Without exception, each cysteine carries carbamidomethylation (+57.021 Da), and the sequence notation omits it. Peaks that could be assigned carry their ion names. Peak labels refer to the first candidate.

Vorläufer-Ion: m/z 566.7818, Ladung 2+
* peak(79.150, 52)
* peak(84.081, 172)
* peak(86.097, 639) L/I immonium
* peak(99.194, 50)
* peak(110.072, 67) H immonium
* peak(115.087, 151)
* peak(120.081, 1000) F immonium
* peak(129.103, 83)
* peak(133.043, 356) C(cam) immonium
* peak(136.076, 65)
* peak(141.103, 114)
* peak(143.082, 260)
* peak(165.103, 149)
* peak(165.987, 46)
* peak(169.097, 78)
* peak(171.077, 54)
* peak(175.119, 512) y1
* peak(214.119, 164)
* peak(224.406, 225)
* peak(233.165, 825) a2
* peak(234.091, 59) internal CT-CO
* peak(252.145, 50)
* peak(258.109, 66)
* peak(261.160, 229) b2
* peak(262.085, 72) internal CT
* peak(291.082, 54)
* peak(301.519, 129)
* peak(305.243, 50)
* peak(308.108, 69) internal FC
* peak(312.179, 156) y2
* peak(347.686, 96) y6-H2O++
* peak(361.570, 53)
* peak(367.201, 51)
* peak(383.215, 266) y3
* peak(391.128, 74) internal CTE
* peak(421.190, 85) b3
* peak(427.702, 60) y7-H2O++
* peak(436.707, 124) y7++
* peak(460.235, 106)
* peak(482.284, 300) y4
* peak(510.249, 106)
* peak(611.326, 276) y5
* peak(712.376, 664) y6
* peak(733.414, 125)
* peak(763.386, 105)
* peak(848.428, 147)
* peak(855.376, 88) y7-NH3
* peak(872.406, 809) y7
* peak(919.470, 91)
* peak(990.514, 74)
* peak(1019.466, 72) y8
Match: LFCTEVAHR 0.99
Elemental formula: C49H77N15O14S
Calculated mass: 1131.5495 Da
Bonds covered: 8 of 8
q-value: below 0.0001
Protein match: Acyl-CoA dehydrogenase family protein (OGH68_12605, A0ABY6I8C4)
Taxon: Streptomyces peucetius
Order taken from the database: none

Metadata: The sample was taken from Streptomyces peucetius subsp. caesius. For digestion, trypsin was used. Instrument and fragmentation method: Q Exactive HF, HCD.